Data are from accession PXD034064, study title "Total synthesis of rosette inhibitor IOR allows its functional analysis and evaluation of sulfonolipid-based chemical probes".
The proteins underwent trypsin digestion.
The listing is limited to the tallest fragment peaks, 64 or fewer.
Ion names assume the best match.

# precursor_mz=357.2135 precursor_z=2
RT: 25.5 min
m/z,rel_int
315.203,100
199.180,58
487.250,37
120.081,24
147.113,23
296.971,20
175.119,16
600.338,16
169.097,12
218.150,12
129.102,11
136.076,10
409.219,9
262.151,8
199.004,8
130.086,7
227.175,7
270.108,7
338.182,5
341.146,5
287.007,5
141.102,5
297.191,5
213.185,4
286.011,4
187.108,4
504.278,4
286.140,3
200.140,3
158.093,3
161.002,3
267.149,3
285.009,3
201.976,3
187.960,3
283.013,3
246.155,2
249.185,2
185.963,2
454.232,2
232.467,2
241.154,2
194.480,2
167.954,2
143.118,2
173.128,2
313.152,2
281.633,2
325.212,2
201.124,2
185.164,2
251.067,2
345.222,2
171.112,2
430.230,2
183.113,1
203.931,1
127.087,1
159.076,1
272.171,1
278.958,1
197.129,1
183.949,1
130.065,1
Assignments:
147.113  y1 +K
218.150  y2 +A
315.203  y3 +P
430.230  y4 +D
487.250  y5 +G
600.338  y6 +I
227.175  b2 +LI
129.102  y1-H2O
130.086  y1-NH3
200.140  y2-H2O
201.124  y2-NH3
297.191  y3-H2O
199.180  a2
141.102  PA-CO internal
143.118  IG-CO internal
169.097  PA internal
171.112  IG internal
270.108  GDP internal
286.140  IGD internal
341.146  GDPA internal
Leading candidate: LIGDPAK
Certainty: near certain
Monoisotopic mass: 712.4119 Da
Precursor mass error: +0.7 ppm
Intensity explained: 63%
Cleavages seen: 6 of 6
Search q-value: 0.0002
Observed mass: 712.412 Da
Residues whose order the peaks leave open: none